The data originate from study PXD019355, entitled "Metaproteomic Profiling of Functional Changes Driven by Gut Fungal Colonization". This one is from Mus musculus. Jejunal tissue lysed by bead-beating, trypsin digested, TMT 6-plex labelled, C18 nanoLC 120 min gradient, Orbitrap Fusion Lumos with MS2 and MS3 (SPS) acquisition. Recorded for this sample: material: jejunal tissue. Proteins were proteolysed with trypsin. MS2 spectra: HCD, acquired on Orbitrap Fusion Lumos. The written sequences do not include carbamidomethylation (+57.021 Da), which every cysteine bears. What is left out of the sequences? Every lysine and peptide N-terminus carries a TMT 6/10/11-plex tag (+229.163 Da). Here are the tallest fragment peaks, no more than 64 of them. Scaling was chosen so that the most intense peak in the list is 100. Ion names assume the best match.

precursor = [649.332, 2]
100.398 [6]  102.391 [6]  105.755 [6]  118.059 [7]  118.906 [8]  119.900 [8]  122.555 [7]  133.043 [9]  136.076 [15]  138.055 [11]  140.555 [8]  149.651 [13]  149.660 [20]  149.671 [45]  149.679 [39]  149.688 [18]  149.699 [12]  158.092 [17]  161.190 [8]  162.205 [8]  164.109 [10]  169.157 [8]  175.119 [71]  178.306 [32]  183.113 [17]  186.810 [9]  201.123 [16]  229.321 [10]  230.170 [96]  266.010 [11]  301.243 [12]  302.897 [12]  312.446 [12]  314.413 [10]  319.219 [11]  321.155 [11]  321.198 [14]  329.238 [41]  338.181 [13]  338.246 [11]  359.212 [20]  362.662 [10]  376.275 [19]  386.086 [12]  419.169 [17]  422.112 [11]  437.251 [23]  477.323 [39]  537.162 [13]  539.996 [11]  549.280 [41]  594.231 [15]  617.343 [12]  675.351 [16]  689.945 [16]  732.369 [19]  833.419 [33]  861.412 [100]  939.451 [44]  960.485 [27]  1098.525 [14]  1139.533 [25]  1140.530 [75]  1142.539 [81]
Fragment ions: b6 861.412; tag ion 230.170; y1 175.119; y8 939.451; a6 833.419; b7 960.485; y3 437.251; b1 359.212; b5 732.369; y1-NH3 158.092; b4 675.351; imm(Y) 136.076; y2 338.181; y2-NH3 321.155
Assignment: ETNTGEVYR (confidence 99%)
Elemental formula: C52[13C]4H89N14[15N]O20; Calculated mass: 1296.6513 Da; Explained intensity: 36%; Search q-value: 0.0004; Protein match: Small nuclear ribonucleoprotein Sm D3 (Snrpd3, P62320); Location: 21-29; Protein's organism: Mus musculus; Precursor neutral mass: 1296.649 Da